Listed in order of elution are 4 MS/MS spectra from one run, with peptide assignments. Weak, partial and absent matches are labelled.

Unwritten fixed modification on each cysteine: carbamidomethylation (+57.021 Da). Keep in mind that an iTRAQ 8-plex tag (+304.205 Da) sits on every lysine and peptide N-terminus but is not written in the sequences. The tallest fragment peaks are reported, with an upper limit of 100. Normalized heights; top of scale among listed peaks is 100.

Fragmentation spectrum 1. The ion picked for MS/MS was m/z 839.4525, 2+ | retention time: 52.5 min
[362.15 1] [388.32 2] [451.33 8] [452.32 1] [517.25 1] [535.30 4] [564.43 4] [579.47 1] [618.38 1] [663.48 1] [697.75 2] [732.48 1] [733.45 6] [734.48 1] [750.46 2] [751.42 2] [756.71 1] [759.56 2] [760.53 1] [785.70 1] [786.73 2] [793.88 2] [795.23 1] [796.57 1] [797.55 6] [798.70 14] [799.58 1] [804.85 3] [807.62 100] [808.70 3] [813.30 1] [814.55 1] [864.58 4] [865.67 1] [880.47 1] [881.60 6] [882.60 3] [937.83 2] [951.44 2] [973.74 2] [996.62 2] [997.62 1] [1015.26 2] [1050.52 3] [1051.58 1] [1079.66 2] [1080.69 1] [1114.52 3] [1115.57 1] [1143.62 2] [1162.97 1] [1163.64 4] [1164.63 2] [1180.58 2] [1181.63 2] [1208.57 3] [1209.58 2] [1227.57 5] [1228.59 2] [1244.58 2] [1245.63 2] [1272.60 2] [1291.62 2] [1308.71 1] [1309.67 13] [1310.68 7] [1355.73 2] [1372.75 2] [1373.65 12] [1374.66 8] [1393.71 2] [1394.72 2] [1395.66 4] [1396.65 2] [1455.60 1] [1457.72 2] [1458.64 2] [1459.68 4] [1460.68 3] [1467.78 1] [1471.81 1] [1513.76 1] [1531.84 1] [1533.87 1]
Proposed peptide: TEM(ox)DW(diox)VLK (weak)
Labelled peaks: 451.33: y1; 564.43: y2; 881.60: y4; 535.30: b2; 797.55: b4; 1114.52: b6; 1227.57: b7; 864.58: y4-17; 452.32: y1+i; 865.67: y4-17+i; 882.60: y4+i; 1115.57: b6+i; 1228.59: b7+i

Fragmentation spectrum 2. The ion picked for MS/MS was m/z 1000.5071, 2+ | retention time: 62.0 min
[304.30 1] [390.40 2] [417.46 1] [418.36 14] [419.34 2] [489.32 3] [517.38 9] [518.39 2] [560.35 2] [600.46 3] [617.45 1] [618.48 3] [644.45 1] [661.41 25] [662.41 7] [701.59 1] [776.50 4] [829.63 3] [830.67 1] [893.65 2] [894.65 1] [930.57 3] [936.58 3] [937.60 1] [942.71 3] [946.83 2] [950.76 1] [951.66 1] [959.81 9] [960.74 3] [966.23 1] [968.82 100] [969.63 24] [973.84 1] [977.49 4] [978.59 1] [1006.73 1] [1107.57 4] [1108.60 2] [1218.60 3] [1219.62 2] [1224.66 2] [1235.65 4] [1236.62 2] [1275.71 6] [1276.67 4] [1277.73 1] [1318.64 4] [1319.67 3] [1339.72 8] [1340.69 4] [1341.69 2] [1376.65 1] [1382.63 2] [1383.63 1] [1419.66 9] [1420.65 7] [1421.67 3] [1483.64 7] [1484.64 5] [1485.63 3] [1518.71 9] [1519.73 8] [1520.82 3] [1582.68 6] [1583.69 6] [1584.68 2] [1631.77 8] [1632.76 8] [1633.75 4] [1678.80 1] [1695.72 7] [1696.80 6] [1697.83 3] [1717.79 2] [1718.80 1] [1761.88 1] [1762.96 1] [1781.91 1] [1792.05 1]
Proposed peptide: LVTM(ox)QIW(diox)DTAGQER (strong)
Molecular formula: C78[13C]7H138N23[15N]O29S; Cleavages seen: 8 of 13; Order not fixed by the main ion series: I6-W7, A10-R14
Labelled peaks: 560.35: y5; 661.41: y6; 776.50: y7; 1107.57: y9; 1235.65: y10; 1382.63: y11; 1483.64: y12; 1582.68: y13; 418.36: b1; 517.38: b2; 893.65: b5; 1224.66: b7; 1339.72: b8; 977.49: y8-17; 1218.60: y10-17; 600.46: b3-18; 390.40: a1; 419.34: b1+i; 518.39: b2+i; 662.41: y6+i; 894.65: b5+i; 1108.60: y9+i; 1219.62: y10-17+i; 1236.62: y10+i; 1340.69: b8+i; 1383.63: y11+i; 1484.64: y12+i; 1583.69: y13+i

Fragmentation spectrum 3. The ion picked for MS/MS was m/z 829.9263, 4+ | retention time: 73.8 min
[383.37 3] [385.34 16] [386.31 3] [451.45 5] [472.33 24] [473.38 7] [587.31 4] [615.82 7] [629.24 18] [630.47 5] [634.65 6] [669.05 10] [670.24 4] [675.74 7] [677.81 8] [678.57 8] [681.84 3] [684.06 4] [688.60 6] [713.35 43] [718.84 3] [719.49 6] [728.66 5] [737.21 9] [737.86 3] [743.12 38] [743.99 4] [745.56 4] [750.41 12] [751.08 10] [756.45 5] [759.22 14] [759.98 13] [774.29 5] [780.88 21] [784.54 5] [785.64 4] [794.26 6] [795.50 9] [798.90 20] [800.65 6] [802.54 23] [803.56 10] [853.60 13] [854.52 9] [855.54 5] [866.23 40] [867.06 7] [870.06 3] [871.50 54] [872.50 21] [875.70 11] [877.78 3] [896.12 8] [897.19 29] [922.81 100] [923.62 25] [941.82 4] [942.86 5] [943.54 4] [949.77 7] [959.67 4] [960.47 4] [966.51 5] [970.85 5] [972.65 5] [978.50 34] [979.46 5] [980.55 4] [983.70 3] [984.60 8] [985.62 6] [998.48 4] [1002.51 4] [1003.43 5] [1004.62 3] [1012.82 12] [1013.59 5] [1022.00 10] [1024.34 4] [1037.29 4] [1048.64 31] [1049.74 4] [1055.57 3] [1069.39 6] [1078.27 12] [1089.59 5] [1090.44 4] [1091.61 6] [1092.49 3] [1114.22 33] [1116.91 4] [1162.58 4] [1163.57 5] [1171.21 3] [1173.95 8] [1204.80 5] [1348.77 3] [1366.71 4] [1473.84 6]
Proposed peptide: no confident match

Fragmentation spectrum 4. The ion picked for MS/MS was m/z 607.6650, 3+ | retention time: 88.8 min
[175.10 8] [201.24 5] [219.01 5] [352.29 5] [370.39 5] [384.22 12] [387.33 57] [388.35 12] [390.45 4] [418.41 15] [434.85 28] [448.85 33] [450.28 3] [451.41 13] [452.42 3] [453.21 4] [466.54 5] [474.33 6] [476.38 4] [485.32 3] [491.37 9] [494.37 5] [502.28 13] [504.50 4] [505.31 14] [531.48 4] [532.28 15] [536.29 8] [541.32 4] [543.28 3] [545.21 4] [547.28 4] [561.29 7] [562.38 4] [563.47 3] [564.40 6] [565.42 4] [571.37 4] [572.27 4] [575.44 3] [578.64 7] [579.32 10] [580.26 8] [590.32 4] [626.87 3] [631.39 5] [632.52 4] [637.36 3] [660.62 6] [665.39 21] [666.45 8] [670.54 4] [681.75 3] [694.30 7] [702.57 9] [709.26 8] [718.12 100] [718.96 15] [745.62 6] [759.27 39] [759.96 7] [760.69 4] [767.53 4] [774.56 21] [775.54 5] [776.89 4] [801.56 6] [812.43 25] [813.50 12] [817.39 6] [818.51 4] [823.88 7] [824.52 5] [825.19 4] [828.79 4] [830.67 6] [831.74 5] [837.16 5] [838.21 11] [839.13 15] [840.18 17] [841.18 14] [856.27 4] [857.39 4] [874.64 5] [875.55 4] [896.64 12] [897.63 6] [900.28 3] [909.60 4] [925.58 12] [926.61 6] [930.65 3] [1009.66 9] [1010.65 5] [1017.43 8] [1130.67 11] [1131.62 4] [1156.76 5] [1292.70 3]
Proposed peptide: INVNEIFYDLVR, carrying a sodium ion in place of a proton (+21.982 Da) at an undetermined site (strong)
Labelled peaks: 175.10: y1; 387.33: y3; 502.28: y4; 665.39: y5; 812.43: y6; 925.58: y7; 702.57: y11^2; 418.41: b1; 532.28: b2; 631.39: b3; 745.62: b4; 896.64: b5; 448.85: b5^2; 1009.66: b6; 505.31: b6^2; 1156.76: b7; 718.12: b9^2; 774.56: b10^2; 485.32: y4-17; 388.35: y3+i; 666.45: y5+i; 813.50: y6+i; 897.63: b5+i; 926.61: y7+i; 1010.65: b6+i

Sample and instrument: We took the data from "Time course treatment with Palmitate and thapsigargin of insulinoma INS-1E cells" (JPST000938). The sample originates from Rattus rattus. Sample details: material: INS-1E insulinoma cells; strain: INS-1E. The digest was prepared with trypsin. Peptides were fragmented with CID and the spectra were recorded on LTQ Orbitrap Velos. MS2 resolution: low (0.5 m/z tolerance).